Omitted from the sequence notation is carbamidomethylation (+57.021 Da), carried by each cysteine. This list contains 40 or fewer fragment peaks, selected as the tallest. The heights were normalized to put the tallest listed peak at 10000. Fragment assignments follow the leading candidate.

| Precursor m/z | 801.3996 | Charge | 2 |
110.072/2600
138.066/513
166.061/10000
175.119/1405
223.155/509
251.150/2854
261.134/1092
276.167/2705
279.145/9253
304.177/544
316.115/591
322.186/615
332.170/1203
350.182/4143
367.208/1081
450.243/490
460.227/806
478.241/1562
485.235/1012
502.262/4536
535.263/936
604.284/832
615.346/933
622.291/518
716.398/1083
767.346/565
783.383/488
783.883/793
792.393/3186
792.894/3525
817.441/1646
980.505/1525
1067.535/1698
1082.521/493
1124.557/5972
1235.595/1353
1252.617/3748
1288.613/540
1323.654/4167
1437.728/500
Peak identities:
175.119 → y1 +R
276.167 → y2 +T
502.262 → y4 +PE
615.346 → y5 +L
716.398 → y6 +T
817.441 → y7 +T
980.505 → y8 +Y
1067.535 → y9 +S
1124.557 → y10 +G
1252.617 → y11 +Q
1323.654 → y12 +A
166.061 → b1 +(+27.99)-H
279.145 → b2 +L
350.182 → b3 +A
478.241 → b4 +Q
535.263 → b5 +G
622.291 → b6 +S
485.235 → y4-NH3
1235.595 → y11-NH3
261.134 → b2-H2O
332.170 → b3-H2O
460.227 → b4-H2O
604.284 → b6-H2O
767.346 → b7-H2O
1082.521 → b10-H2O
138.066 → a1
251.150 → a2
322.186 → a3
450.243 → a4
792.393 → parent-H2O++
110.072 → Imm-H
792.894 → parent-H2O++ M+1
Candidate sequences:
#1 (+27.99)-HLAQGSYTTLPETR (0.90)
Modifications: formylation on the N-terminus | Chemical formula: C69H108N20O24 | Calculated mass: 1600.7845 Da | Precursor mass error: +0.1 ppm | Intensity explained: 94% | Backbone bonds with an ion: 12 of 13 | Organism: Mus musculus | Measured neutral mass: 1600.785 Da | Residues the ladder does not order: P11-E12

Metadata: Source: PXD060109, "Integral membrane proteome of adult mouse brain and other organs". In terms of species, the sample is from Mus musculus. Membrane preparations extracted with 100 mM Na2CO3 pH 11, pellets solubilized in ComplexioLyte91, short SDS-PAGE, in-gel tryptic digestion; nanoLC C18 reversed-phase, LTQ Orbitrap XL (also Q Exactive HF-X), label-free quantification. The sample: genotype: wild type; material: skeletal muscle; extract: integral membrane fraction (carbonate-extracted); time: adult. Peptides were generated by digestion with trypsin.